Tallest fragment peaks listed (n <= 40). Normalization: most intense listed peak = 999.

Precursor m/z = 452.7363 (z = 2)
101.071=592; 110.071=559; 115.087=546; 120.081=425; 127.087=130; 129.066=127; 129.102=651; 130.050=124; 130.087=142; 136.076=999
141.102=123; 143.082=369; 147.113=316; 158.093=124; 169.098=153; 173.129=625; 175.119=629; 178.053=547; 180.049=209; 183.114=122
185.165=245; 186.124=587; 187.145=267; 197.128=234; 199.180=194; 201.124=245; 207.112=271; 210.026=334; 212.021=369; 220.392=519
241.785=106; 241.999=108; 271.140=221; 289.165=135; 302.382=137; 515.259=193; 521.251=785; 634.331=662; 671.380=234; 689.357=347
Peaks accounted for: 175.119 -> y1, 289.165 -> y2, 521.251 -> y4, 634.331 -> y5, 143.082 -> b2, 271.140 -> b3, 158.093 -> y1-NH3, 115.087 -> a2, 101.071 -> immonium Q
Ranking:
1. AAQLTMNR, 99%
Modified residues: none | Explained intensity: 30% | Bond coverage: 5 of 7 | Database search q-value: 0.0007

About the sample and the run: Proteins were proteolysed with trypsin. Run on Orbitrap Fusion. Charge deconvolution was applied to those fragments whose charge was readable.